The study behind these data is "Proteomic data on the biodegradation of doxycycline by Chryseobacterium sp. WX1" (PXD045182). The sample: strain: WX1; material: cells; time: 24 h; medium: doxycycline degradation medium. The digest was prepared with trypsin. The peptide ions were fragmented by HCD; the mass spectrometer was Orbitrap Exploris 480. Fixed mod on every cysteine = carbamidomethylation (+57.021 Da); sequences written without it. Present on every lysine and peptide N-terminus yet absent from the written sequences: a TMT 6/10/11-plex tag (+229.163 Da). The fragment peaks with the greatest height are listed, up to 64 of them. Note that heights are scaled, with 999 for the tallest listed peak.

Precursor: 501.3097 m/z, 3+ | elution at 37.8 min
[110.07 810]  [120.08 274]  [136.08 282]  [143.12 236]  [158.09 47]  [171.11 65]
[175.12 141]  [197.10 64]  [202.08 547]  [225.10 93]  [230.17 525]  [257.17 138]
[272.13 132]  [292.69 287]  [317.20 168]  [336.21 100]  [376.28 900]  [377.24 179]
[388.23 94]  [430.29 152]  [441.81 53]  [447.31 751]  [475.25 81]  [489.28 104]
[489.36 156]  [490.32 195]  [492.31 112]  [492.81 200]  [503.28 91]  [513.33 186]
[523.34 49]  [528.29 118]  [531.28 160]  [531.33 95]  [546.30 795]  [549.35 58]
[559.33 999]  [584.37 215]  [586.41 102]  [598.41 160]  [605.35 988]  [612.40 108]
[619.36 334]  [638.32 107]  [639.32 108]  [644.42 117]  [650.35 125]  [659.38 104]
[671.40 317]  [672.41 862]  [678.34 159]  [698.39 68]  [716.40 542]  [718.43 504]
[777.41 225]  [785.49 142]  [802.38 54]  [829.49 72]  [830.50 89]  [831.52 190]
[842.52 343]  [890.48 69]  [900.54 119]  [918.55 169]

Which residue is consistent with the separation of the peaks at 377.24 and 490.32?
Peak-to-peak difference 113.08; matches leucine or isoleucine (L/I), residue mass 113.08.

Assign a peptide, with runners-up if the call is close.
FIDILSHAK
Estimated probability: 99%
Lower-ranked matches: none in contention

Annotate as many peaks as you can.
{"Imm-H": 110.07, "Imm-F": 120.08, "cleaved tag": 230.17, "y3^2": 292.69, "y4^2": 336.21, "y1": 376.28, "b1": 377.24, "y2-17": 430.29, "y2": 447.31, "b2": 490.32, "y3": 584.37, "b3": 605.35, "y4": 671.40, "b4": 718.43, "b5": 831.52, "b6-18": 900.54, "b6": 918.55}

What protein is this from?
PglZ domain-containing protein (EG352_10265, A0A4U8VKE5, Chryseobacterium indologenes), residues 355 to 363 (other genes whose proteins hold it: 4).

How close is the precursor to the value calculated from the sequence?
m/z calculated: 501.3096. Resulting error: +0.2 ppm.